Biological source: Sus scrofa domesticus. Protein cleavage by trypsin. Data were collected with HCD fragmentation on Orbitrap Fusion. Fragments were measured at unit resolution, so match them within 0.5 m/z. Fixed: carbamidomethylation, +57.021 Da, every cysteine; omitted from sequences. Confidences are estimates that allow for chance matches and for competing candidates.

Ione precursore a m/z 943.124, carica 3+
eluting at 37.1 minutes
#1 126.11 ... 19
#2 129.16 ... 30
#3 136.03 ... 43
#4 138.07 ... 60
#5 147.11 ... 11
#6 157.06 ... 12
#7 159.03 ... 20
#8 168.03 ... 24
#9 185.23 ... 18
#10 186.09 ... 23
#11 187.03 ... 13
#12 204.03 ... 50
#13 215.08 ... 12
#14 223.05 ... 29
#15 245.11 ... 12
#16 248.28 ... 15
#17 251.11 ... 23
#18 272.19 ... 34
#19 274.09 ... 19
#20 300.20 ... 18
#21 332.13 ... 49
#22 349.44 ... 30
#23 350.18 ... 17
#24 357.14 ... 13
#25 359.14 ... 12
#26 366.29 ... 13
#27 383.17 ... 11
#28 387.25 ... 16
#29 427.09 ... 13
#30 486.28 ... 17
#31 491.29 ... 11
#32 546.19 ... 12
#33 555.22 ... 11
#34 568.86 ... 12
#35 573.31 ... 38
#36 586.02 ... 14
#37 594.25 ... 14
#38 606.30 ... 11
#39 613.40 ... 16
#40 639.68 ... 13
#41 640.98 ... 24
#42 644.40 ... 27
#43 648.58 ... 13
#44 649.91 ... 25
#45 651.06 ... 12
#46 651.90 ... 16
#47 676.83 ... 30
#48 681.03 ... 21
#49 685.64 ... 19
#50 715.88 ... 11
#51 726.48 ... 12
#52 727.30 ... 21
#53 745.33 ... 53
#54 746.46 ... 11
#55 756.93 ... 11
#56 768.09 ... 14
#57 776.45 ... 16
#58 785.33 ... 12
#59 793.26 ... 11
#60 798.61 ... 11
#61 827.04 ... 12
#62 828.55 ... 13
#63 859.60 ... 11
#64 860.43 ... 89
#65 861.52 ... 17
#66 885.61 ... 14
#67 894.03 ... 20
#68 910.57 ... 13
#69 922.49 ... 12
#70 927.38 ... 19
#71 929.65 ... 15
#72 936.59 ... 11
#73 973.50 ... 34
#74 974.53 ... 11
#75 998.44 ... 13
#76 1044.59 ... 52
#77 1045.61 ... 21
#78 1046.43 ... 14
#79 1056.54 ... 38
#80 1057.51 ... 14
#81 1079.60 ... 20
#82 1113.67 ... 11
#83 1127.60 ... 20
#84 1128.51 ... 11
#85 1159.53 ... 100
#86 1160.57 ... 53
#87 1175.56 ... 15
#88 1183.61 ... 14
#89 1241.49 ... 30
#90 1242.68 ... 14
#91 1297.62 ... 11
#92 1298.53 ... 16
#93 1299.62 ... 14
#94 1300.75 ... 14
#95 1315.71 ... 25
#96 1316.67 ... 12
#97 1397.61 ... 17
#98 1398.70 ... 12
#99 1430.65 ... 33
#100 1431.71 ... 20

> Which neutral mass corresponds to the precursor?
From (m/z − 1.00728) × 3 we get 2826.350 Da.

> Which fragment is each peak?
129.16 [y1-H2O] | 136.03 [immonium Y] | 147.11 [y1] | 248.28 [y2] | 251.11 [b2] | 332.13 [b3-H2O] | 350.18 [b3] | 486.28 [y4] | 573.31 [y5] | 644.40 [y6] | 715.88 [y14^2+] | 745.33 [y7] | 746.46 [y7 iso1] | 860.43 [y8] | 861.52 [y8 iso1] | 927.38 [b8] | 973.50 [y9] | 974.53 [y9 iso1] | 1044.59 [y10] | 1045.61 [y10 iso1] | 1056.54 [b9] | 1057.51 [b9 iso1] | 1127.60 [b10] | 1128.51 [b10 iso1] | 1159.53 [y11] | 1160.57 [y11 iso1] | 1241.49 [b11] | 1242.68 [b11 iso1] | 1298.53 [b12] | 1299.62 [b12 iso1] | 1315.71 [y13] | 1316.67 [y13 iso1] | 1397.61 [b13] | 1398.70 [b13 iso1] | 1430.65 [y14] | 1431.71 [y14 iso1]

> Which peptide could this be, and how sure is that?
YSVLQQHAEANGVDGVDALDTASHTTK (0.99)

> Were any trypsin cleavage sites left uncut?
Missed cleavages: none.

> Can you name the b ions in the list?
b2, b3, b8, b9, b10, b11, b12 and b13.

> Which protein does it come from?
Sortilin (A0A8D0R5B1), residues 916 to 942 (other genes whose proteins hold it: 12).